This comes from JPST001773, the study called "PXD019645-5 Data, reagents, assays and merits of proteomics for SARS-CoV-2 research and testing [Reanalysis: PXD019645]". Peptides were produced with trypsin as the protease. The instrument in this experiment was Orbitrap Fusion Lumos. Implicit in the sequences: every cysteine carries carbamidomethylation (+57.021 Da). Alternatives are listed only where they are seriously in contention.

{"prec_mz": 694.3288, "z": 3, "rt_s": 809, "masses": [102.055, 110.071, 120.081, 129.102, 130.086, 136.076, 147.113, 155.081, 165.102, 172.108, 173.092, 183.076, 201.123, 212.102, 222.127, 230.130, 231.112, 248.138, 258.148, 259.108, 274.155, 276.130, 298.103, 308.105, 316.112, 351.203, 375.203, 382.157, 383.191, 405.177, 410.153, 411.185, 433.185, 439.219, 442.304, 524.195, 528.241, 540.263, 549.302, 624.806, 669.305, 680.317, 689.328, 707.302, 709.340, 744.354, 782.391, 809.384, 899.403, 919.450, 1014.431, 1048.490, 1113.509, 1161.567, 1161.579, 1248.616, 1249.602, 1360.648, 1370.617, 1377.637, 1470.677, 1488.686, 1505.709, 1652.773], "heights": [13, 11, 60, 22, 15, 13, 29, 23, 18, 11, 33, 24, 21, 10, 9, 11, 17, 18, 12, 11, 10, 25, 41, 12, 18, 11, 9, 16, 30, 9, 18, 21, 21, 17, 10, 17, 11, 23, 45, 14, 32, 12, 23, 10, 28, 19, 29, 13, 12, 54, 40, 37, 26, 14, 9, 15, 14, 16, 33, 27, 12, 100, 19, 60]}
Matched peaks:
147.113	y1 +K
439.219	y3 +YE
540.263	y4 +T
669.305	y5 +E
782.391	y6 +I
919.450	y7 +H
1048.490	y8 +E
1161.579	y9 +L
1248.616	y10 +S
624.806	y10++
1377.637	y11 +E
689.328	y11++
1505.709	y12 +Q
1652.773	y13 +F
316.112	b3 +EAD
129.102	y1-H2O
130.086	y1-NH3
258.148	y2-H2O
383.191	y6-NH3++
680.317	y11-H2O++
1488.686	y12-NH3
744.354	y12-H2O++
183.076	b2-H2O
298.103	b3-H2O
411.185	b4-H2O
102.055	a1
173.092	a2
201.123	internal SL
405.177	internal FQE
110.071	imm(H)
120.081	imm(F)
136.076	imm(Y)
Shortlist:
1) EADLFQESLEHIETYEK (0.99)
Mods: none | Precursor error: +0.4 ppm | Matched intensity: 61% | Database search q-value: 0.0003 | Observed mass: 2079.965 Da | Order taken from the database: E1-D3, Y15-E16